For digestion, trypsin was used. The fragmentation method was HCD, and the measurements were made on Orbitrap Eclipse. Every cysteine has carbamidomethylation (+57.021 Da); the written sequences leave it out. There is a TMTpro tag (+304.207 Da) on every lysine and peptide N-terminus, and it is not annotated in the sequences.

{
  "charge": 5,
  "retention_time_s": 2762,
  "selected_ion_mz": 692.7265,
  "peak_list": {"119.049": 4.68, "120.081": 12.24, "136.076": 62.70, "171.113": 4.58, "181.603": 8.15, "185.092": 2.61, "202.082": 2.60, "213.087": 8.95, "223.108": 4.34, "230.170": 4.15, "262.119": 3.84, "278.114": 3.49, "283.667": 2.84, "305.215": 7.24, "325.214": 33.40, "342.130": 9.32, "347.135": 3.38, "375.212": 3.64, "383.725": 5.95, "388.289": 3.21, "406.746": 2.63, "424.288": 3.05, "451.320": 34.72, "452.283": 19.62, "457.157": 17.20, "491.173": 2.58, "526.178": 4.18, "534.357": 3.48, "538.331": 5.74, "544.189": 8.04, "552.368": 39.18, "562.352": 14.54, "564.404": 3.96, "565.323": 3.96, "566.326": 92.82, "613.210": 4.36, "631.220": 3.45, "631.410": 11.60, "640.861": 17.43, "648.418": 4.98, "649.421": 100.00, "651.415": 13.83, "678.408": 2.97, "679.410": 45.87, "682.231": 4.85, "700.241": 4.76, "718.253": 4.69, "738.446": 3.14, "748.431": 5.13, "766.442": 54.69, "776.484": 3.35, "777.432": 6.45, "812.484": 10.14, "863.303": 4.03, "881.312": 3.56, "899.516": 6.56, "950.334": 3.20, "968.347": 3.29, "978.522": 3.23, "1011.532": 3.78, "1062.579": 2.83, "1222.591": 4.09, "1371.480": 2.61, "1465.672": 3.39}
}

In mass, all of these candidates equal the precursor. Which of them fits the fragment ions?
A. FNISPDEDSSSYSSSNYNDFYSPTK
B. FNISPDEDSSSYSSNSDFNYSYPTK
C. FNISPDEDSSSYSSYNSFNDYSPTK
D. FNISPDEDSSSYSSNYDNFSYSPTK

B fits best. Matched b and y ions by option: 11 for A, 14 for B, 11 for C and 11 for D.

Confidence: 0.99
Peak assignments: 451.32: y1, 552.37: y2, 649.42: y3, 325.21: y3 2+, 812.48: y4, 406.75: y4 2+, 899.52: y5, 1062.58: y6, 452.28: b1, 566.33: b2, 679.41: b3, 766.44: b4, 978.52: b6, 1222.59: b8, 534.36: y2-H2O, 631.41: y3-H2O, 748.43: b4-H2O, 1465.67: b11-H2O, 424.29: a1, 538.33: a2, 651.42: a3, 738.45: a4, 185.09: internal SP, 202.08: internal SN, 213.09: internal PD, 262.12: internal FN, 278.11: internal NY, 342.13: internal PDE, 457.16: internal PDED, 544.19: internal PDEDS, 631.22: internal PDEDSS, 120.08: Imm-F, 136.08: Imm-Y, 305.22: intact tag